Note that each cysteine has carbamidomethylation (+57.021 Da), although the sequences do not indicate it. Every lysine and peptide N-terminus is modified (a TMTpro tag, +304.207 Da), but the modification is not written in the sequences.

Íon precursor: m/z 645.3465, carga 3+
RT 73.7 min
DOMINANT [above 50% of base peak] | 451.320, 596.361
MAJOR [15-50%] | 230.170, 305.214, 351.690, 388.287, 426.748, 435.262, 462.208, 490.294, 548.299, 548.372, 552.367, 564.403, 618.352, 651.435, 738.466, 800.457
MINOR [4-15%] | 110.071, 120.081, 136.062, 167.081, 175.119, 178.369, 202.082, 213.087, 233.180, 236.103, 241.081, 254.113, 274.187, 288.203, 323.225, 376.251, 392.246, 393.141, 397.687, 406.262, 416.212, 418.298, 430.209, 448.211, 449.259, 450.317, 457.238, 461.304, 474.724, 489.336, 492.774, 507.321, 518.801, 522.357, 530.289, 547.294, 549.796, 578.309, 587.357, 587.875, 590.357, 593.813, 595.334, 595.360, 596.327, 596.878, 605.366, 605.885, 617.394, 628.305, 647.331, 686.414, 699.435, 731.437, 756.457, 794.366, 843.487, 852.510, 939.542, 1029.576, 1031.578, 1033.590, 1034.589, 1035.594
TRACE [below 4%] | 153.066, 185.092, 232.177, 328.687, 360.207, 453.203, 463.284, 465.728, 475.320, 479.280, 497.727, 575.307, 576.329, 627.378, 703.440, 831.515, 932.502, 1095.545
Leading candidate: ANQIS[Phospho]PSNSSLK
Match confidence: 0.99
Close rivals: none found
Molecular formula: C67[13C]14H139N18[15N]4O29P | Monoisotopic mass: 1933.0167 Da | Share of listed intensity explained: 29% | Cleavages seen: 11 of 11 | Taxon: Mus musculus | Observed mass: 1933.018 Da
Marked peaks: {"451.320": "y1", "618.352": "b3", "305.214": "tag ion", "564.403": "y2", "651.435": "y3", "490.294": "b2", "800.457": "b5-H3PO4", "738.466": "y4", "376.251": "b1", "590.357": "a3", "731.437": "b4", "852.510": "y5", "939.542": "y6", "518.801": "y7++", "703.440": "a4"}

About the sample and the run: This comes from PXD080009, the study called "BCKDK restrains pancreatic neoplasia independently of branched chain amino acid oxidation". The specimen is from Mus musculus. Mouse pancreas tissue from a KRAS G12D PanIN model was analysed to study the role of BCKDK and BCKDH complex loss in pancreatic neoplasia. Phosphopeptides were enriched and quantified with TMT 16-plex labelling. Experimental condition: material: pancreas tissue; extract: phosphopeptide enrichment (Fe-NTA). Cleaved with trypsin. Acquisition: HCD on Orbitrap Fusion Lumos.